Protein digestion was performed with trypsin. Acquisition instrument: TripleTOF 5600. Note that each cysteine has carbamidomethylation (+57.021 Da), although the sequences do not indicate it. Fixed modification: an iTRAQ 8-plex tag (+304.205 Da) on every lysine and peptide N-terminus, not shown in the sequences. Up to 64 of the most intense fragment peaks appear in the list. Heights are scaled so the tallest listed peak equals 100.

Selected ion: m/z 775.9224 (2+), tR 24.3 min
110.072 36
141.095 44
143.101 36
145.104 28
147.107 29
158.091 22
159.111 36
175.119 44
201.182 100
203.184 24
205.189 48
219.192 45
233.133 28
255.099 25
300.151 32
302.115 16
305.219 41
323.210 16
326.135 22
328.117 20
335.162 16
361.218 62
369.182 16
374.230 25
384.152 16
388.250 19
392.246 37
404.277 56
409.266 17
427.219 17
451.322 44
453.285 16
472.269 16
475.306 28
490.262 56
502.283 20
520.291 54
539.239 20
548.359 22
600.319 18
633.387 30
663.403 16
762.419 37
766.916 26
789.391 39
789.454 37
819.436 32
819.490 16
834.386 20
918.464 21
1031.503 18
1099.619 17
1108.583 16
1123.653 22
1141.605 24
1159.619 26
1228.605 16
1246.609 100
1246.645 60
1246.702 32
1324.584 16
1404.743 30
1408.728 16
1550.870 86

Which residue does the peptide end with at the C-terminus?
R (arginine).

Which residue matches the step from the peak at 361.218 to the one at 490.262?
The residue mass of glutamate (E) is 129.043, which matches the gap of 129.044.

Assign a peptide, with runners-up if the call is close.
{"SQLEGLEESVR": "99%"}

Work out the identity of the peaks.
158.091: y1-NH3
175.119: y1
361.218: y3
392.246: b1
490.262: y4
633.387: b3
762.419: b4
766.916: precursor-H2O^2
819.436: b5
918.464: y8
1141.605: y10-H2O

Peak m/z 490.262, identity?
Ion y4 is the peak at m/z 490.262: the last 4 residues (ESVR), charge 1+.